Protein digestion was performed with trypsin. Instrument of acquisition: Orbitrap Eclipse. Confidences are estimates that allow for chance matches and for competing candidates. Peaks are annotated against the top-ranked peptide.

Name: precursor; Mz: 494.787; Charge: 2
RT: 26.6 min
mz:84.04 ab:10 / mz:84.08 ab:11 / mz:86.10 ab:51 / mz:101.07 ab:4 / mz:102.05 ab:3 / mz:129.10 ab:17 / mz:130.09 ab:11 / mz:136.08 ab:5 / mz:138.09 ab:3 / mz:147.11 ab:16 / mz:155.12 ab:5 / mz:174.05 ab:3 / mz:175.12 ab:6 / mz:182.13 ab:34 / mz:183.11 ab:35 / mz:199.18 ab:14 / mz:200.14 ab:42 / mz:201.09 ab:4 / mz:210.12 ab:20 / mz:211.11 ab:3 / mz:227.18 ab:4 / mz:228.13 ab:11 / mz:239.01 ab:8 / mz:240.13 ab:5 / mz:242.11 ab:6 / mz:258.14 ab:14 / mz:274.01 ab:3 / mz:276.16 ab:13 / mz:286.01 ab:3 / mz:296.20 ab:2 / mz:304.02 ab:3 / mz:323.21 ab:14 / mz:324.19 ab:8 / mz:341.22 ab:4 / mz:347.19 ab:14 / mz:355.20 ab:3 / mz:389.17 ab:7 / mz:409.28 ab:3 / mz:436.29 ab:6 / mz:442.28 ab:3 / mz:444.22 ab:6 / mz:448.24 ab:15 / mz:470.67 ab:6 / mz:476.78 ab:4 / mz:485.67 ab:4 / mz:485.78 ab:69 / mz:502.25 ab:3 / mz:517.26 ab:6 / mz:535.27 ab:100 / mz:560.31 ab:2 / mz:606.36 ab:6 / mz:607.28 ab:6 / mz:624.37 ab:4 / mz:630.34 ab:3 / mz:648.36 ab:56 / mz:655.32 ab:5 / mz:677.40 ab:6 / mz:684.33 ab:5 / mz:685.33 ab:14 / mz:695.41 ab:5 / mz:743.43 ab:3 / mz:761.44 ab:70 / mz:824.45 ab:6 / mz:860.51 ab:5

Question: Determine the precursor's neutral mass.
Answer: 987.559 Da, where the mass equals 2 times (m/z − 1.00728).

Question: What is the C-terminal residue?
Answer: Residue: lysine (K).

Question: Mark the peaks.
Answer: 147.11 [y1+ +K], 276.16 [y2+ +E], 347.19 [y3+ +A], 448.24 [y4+ +T], 535.27 [y5+ +S], 648.36 [y6+ +I], 761.44 [y7+ +L], 860.51 [y8+ +V], 228.13 [b2+ +QV], 341.22 [b3+ +L], 129.10 [y1-H2O+], 130.09 [y1-NH3+], 258.14 [y2-H2O+], 517.26 [y5-H2O+], 630.34 [y6-H2O+], 743.43 [y7-H2O+], 210.12 [b2-H2O+], 211.11 [b2-NH3+], 323.21 [b3-H2O+], 324.19 [b3-NH3+], 436.29 [b4-H2O+], 624.37 [b6-H2O+], 695.41 [b7-H2O+], 824.45 [b8-H2O+], 101.07 [a1+], 200.14 [a2+], 485.78 [precursor-H2O++], 199.18 [internal-LI-CO], 201.09 [internal-AE], 227.18 [internal-LI], 389.17 [internal-STAE], 84.04 [Imm-E-H2O], 84.08 [Imm-K-NH3], 86.10 [Imm-L/I], 102.05 [Imm-E]

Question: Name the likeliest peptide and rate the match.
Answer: QVLISTAEK
Confidence: secure
Lower-ranked matches: none found

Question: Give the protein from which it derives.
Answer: Methyltransferase domain-containing protein (KIW84_073689, A0A9D4VQQ2, Pisum sativum), residues 90 to 98.

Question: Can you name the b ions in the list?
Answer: b2 and b3.